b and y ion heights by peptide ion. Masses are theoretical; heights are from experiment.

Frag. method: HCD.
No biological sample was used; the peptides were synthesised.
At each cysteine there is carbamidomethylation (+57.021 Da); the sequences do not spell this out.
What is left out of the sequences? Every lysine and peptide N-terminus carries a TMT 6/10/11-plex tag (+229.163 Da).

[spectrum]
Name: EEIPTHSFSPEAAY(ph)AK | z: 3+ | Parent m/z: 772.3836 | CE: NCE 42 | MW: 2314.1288
|Peak m/z|Int.|assignment|
|---|---|---|
|359.213|190|b1|
|376.276|500|y1|
|381.193|50|y4^2+|
|416.712|20|y5^2+|
|447.313|400|y2|
|468.753|210|b6^2+|
|488.255|999|b2|
|512.269|270|b7^2+|
|529.760|30|y7^2+|
|585.803|20|b8^2+|
|601.339|979|b3|
|629.319|40|b9^2+|
|690.343|180|y3|
|698.392|140|b4|
|761.380|190|y4|
|799.440|619|b5|
|832.417|190|y5|
|936.499|30|b6|
|961.459|30|y6|
|1023.531|20|b7|
|1058.512|110|y7|
|1145.544|20|y8|

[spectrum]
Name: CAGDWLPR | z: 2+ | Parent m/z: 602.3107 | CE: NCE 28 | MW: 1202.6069
|Peak m/z|Int.|assignment|
|---|---|---|
|175.119|70|y1|
|272.172|130|y2|
|385.256|20|y3|
|390.201|80|b1|
|461.238|30|b2|
|518.259|10|b3|
|571.335|929|y4|
|633.286|999|b4|
|743.383|30|y6|
|814.421|50|y7|
|819.366|100|b5|
|932.450|140|b6|

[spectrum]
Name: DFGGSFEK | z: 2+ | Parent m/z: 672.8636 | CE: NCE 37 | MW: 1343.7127
|Peak m/z|Int.|assignment|
|---|---|---|
|345.197|999|b1|
|376.276|70|y1|
|492.266|270|b2|
|505.318|20|y2|
|549.287|230|b3|
|606.308|220|b4|
|652.387|150|y3|
|693.341|280|b5|
|739.419|140|y4|
|796.440|170|y5|
|840.409|50|b6|
|853.462|549|y6|
|1000.530|779|y7|

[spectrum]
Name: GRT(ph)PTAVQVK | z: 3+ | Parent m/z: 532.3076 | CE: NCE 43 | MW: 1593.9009
|Peak m/z|Int.|assignment|
|---|---|---|
|222.150|380|b2^2+|
|287.192|70|b1|
|312.657|430|b3^2+|
|376.276|999|y1|
|443.293|80|b2|
|475.344|609|y2|
|496.760|20|b7^2+|
|603.403|500|y3|
|702.471|210|y4|
|773.508|150|y5|
|874.556|30|y6|
|971.609|160|y7|

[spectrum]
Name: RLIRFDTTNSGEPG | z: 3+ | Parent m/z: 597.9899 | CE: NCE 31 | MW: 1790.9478
|Peak m/z|Int.|assignment|
|---|---|---|
|173.092|959|y2|
|515.822|110|b6^2+|
|673.891|40|b9^2+|
|717.407|30|b10^2+|
|745.917|170|b11^2+|
|810.439|999|b12^2+|

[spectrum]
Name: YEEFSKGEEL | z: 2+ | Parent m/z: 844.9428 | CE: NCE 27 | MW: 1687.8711
|Peak m/z|Int.|assignment|
|---|---|---|
|393.234|220|b1|
|522.276|260|b2|
|621.842|370|b6^2+|
|650.353|130|b7^2+|
|651.319|280|b3|
|714.874|749|b8^2+|
|779.396|999|b9^2+|
|798.387|120|b4|
|804.466|90|y5|
|891.498|150|y6|
|1038.567|180|y7|
|1167.609|150|y8|
|1296.652|160|y9|

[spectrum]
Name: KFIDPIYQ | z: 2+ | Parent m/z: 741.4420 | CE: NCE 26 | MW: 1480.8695
|Peak m/z|Int.|assignment|
|---|---|---|
|147.076|70|y1|
|310.140|200|y2|
|481.807|999|b4^2+|
|520.277|180|y4|
|530.334|90|b5^2+|
|586.876|629|b6^2+|
|635.304|30|y5|
|668.407|679|b7^2+|
|734.497|20|b2|
|847.581|60|b3|
|962.608|390|b4|
|1172.744|240|b6|
|1335.808|80|b7|

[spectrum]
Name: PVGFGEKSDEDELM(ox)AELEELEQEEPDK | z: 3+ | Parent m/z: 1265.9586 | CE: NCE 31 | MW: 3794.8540
|Peak m/z|Int.|assignment|
|---|---|---|
|376.276|585|y1|
|426.291|100|b2|
|483.313|29|b3|
|491.303|43|y2|
|587.355|43|b7^2+|
|588.355|999|y3|
|630.381|57|b4|
|630.871|29|b8^2+|
|688.385|328|b9^2+|
|717.398|271|y4|
|752.906|86|b10^2+|
|810.419|400|b11^2+|
|816.445|57|b6|
|846.441|243|y5|
|874.941|143|b12^2+|
|931.483|185|b13^2+|
|974.499|314|y6|
|1005.001|143|b14^2+|
|1040.519|71|b15^2+|
|1103.542|314|y7|
|1105.040|185|b16^2+|
|1161.582|128|b17^2+|
|1216.626|257|y8|
|1226.104|114|b18^2+|
|1290.625|157|b19^2+|
|1345.668|143|y9|
|1375.762|43|b9|
|1411.688|57|b21^2+|
|1474.711|114|y10|
|1475.718|128|b22^2+|
|1587.795|57|y11|

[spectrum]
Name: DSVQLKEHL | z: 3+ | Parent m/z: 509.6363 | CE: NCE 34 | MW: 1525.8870
|Peak m/z|Int.|assignment|
|---|---|---|
|132.102|20|y1|
|269.161|370|y2|
|345.197|100|b1|
|378.234|40|y4^2+|
|398.203|70|y3|
|432.229|260|b2|
|434.776|40|y5^2+|
|498.806|20|y6^2+|
|531.298|400|b3|
|565.353|679|b6^2+|
|591.856|20|y8^2+|
|629.874|999|b7^2+|
|659.356|270|b4|
|698.403|30|b8^2+|
|755.461|80|y4|
|772.440|50|b5|
|868.545|30|y5|

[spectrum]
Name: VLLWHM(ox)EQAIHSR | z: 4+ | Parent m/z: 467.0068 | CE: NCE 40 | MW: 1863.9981
|Peak m/z|Int.|assignment|
|---|---|---|
|175.119|360|y1|
|200.109|270|y3^2+|
|256.651|20|y4^2+|
|262.151|430|y2|
|292.169|20|y5^2+|
|329.239|609|b1|
|399.210|769|y3|
|439.776|330|b5^2+|
|442.323|999|b2|
|512.294|220|y4|
|513.294|170|b6^2+|
|555.407|789|b3|
|562.767|10|y9^2+|
|577.815|110|b7^2+|
|583.331|210|y5|
|641.844|20|b8^2+|
|711.390|120|y6|
|741.486|370|b4|
|840.432|130|y7|
|878.545|60|b5|
|987.468|10|y8|

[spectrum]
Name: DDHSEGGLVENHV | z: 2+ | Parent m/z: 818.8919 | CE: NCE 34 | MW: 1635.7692
|Peak m/z|Int.|assignment|
|---|---|---|
|255.145|659|y2|
|345.197|230|b1|
|369.188|200|y3|
|435.693|90|b6^2+|
|460.224|809|b2|
|464.204|999|b7^2+|
|498.231|170|y4|
|520.754|749|y10^2+|
|570.280|250|b9^2+|
|597.283|330|b3|
|634.801|210|b10^2+|
|684.315|160|b4|
|691.823|90|b11^2+|
|760.352|220|b12^2+|
|813.358|220|b5|
|824.426|50|y8|
|870.379|100|b6|
|927.401|420|b7|
|1040.501|519|y10|
|1139.553|310|b9|
|1177.560|50|y11|
|1268.596|210|b10|
|1382.639|330|b11|

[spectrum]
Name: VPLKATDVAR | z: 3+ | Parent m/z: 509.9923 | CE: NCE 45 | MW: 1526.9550
|Peak m/z|Int.|assignment|
|---|---|---|
|175.119|999|y1|
|246.156|110|y2|
|329.239|749|b1|
|345.224|939|y3|
|426.291|30|b2|
|448.820|230|b4^2+|
|460.251|70|y4|
|484.339|70|b5^2+|
|495.301|60|y7^2+|
|534.863|30|b6^2+|
|539.375|70|b3|
|551.843|50|y8^2+|
|561.299|70|y5|
|592.376|460|b7^2+|
|600.369|500|y9^2+|
|632.336|170|y6|
|641.910|10|b8^2+|
|677.429|10|b9^2+|
|989.594|20|y7|
|1102.678|20|y8|
|1199.731|70|y9|